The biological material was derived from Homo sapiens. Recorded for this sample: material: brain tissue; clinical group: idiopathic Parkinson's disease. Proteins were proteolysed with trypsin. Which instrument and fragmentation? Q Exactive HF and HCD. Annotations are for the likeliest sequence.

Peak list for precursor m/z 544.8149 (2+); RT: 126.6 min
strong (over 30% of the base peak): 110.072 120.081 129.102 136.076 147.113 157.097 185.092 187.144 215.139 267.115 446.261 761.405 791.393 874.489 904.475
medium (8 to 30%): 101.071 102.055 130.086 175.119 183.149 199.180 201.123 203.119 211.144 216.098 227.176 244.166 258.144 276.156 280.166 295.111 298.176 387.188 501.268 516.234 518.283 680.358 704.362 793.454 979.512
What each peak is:
- y1 +K, 147.113
- y4 +EAV, 446.261
- y7 +SDI, 761.405
- y8 +I, 874.489
- b2 +TL, 215.139
- y1-H2O, 129.102
- y1-NH3, 130.086
- a2, 187.144
- immonium E, 102.055
Leading candidate: TLISDIEAVK, high
Monoisotopic mass: 1087.6125 Da | Mass error: +2.5 ppm | Share of listed intensity explained: 32% | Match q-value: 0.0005 | Source protein: Tetraspanin-14 (TSPAN14, Q8NG11) | Protein positions: 256-265 | Taxon: Homo sapiens | Order not shown by the fragments: T1-L2, S4-I6, E7-V9
Likely interfering peptide: SPLSWIEEK, 2+, precursor 544.79. Ions: b2 185.092, y2 276.156, b3 298.176, y4 518.283, y5 704.362, y6 791.393, y7 904.475